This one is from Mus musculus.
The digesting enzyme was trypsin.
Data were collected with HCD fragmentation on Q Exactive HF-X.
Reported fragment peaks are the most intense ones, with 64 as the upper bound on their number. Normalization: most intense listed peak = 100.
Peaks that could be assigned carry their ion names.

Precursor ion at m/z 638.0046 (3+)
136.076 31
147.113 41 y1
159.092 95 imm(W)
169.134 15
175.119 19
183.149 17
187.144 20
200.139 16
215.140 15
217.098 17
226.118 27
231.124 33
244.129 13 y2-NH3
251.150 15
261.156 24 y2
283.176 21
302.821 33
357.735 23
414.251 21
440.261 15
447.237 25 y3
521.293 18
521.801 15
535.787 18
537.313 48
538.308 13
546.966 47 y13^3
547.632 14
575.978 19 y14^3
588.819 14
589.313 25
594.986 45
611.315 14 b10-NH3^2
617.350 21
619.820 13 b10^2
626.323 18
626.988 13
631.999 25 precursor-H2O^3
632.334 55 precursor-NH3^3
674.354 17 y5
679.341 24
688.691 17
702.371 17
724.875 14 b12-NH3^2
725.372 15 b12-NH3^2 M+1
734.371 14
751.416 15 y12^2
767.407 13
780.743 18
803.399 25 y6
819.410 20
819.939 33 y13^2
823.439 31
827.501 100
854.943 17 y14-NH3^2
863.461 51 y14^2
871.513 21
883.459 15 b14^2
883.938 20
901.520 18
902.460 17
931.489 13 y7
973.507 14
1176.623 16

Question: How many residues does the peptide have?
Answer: 15 residues long.

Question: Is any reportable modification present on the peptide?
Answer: The answer is no.

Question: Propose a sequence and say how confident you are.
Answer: WSHLRGPFKEVQWNK (confident, 99%)